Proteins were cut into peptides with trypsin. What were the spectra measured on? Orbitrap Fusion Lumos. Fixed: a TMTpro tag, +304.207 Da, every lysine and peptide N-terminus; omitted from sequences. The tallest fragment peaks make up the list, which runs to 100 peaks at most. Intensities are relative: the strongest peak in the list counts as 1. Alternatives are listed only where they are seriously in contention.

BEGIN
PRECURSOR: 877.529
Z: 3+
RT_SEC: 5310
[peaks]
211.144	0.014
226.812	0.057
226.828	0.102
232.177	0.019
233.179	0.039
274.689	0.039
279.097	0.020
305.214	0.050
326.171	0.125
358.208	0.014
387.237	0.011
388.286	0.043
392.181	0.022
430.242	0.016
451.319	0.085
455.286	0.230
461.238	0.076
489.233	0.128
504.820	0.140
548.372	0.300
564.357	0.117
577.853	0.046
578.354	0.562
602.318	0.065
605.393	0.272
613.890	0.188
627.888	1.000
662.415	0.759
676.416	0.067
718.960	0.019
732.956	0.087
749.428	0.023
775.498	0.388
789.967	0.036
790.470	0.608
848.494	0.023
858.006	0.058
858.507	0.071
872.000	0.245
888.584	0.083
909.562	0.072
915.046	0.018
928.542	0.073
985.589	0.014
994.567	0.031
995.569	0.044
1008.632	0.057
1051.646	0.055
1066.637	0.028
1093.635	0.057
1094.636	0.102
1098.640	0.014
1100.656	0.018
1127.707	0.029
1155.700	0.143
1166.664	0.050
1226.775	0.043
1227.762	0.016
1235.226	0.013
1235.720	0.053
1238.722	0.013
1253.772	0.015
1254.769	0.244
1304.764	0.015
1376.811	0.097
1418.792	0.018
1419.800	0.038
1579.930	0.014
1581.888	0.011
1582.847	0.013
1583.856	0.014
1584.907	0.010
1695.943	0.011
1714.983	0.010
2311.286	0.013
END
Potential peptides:
1) GKDVFVPIDYIIGGPK (99%)
Modified residues: only the fixed ones
Molecular formula: C106[13C]21H203N21[15N]6O31
Monoisotopic mass: 2629.5665 Da
Explained intensity: 81%
Cleavages seen: 13 of 15
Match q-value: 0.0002
Measured neutral mass: 2629.565 Da
Residues whose order the peaks leave open: G1-D3
Fragment annotation: 451.319 is y1; 548.372 is y2; 274.689 is y2 2+; 605.393 is y3; 662.415 is y4; 775.498 is y5; 888.584 is y6; 1051.646 is y7; 1166.664 is y8; 1376.811 is y10; 909.562 is b3; 455.286 is b3 2+; 1008.632 is b4; 504.820 is b4 2+; 1155.700 is b5; 578.354 is b5 2+; 1254.769 is b6; 627.888 is b6 2+; 676.416 is b7 2+; 732.956 is b8 2+; 1579.930 is b9; 790.470 is b9 2+; 872.000 is b10 2+; 928.542 is b11 2+; 1127.707 is a5; 1226.775 is a6; 211.144 is PI internal; 279.097 is DY internal; 326.171 is PID internal; 392.181 is IDY internal; 461.238 is DVFV internal; 489.233 is PIDY internal; 602.318 is PIDYI internal; 305.214 is tag ion